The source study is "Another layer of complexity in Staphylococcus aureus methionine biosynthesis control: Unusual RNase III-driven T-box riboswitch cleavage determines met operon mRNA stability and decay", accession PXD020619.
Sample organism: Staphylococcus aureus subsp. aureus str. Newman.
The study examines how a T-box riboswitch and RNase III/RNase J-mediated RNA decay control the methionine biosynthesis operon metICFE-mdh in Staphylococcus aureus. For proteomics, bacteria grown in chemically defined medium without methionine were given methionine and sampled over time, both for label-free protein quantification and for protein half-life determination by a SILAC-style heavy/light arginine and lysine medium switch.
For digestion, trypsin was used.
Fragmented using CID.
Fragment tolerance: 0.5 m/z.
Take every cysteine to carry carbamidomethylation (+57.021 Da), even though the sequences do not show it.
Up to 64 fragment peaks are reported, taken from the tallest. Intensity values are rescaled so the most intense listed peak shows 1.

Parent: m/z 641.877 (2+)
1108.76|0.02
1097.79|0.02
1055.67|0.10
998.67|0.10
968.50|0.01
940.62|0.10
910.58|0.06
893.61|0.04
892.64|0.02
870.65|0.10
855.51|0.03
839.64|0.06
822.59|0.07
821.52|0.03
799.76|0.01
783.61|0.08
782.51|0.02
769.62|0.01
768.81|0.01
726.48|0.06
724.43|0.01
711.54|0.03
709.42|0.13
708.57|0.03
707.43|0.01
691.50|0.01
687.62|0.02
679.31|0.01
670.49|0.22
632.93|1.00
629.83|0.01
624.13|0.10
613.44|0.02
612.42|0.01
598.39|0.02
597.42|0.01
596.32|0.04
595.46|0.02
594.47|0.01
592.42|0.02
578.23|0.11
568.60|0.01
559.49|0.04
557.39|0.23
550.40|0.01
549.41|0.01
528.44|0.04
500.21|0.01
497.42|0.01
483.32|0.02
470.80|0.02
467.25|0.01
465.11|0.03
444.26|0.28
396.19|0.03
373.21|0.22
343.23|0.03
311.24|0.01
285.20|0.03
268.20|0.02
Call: QGVQSLILAPTR [firm, 99%]
Theoretical neutral mass: 1281.7405 Da; Intensity explained: 77%; Bond coverage: 8 of 11; Source protein: DEAD-box ATP-dependent RNA helicase CshA (cshA, Q99SH6)
Matched peaks:
373.21	y3
444.26	y4
557.39	y5
670.49	y6
783.61	y7
870.65	y8
998.67	y9
578.23	y11^2+
285.20	b3
613.44	b6
726.48	b7
839.64	b8
910.58	b9
396.19	b4-17
483.32	b5-17
596.32	b6-17
708.57	b7-18
709.42	b7-17
821.52	b8-18
822.59	b8-17
892.64	b9-18
893.61	b9-17
632.93	parent-18^2+
597.42	b6-17 isotope